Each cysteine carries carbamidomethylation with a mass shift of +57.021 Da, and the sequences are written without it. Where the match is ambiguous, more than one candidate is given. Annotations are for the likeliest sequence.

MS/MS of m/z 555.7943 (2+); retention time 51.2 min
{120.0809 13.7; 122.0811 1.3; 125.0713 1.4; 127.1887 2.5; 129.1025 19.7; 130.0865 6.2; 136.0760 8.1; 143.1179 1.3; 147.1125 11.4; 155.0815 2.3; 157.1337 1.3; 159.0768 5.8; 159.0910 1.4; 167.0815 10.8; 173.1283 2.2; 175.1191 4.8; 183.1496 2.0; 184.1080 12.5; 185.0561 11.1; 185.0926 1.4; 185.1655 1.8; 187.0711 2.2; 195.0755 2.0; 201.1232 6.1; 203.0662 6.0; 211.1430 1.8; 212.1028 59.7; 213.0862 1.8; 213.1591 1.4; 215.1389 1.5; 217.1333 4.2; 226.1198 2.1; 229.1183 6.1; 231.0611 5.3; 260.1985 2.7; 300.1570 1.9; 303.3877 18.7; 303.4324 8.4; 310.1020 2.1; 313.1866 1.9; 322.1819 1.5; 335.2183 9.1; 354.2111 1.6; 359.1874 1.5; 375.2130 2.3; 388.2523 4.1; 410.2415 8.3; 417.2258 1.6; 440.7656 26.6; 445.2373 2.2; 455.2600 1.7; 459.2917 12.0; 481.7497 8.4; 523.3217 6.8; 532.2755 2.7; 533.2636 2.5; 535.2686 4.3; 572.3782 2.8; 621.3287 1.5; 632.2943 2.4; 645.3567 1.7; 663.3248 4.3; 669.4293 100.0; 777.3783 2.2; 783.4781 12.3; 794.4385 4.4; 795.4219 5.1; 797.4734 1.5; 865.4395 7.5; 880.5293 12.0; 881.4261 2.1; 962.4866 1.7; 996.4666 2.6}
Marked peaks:
- 147.1125: y1+ +K
- 260.1985: y2+ +L
- 388.2523: y3+ +Q
- 459.2917: y4+ +A
- 572.3782: y5+ +L
- 669.4293: y6+ +P
- 335.2183: y6++
- 783.4781: y7+ +N
- 880.5293: y8+ +P
- 440.7656: y8++
- 231.0611: b2+ +DD
- 129.1025: y1-H2O+
- 130.0865: y1-NH3+
- 310.1020: b3-H2O+
- 203.0662: a2+
- 183.1496: int PL-CO
- 184.1080: int PN-CO
- 185.0926: int DP-CO
- 211.1430: int PL
- 212.1028: int PN
- 213.0862: int DP
- 313.1866: int LAQ
- 410.2415: int PLAQ
- 523.3217: int PLAQL
Candidate sequences:
- DDPNPLAQLK, probability 0.99
Modifications: none; Formula: C48H79N13O17; Monoisotopic mass: 1109.5717 Da; Intensity explained: 63%; Backbone bonds with an ion: 8 of 9; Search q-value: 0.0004; Taxon: Stylophora pistillata; Residues the ladder does not order: none

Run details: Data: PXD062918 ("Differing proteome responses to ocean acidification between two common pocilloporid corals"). The sample derives from Stylophora pistillata. Experimental condition: material: whole body tissue; treatment: seawater pCO2 ~480 ppm (control); time: 62 days; medium: seawater at 28 C; method: Q Exactive HF, label-free. Proteins were subjected to digestion with trypsin. Frag. method: HCD.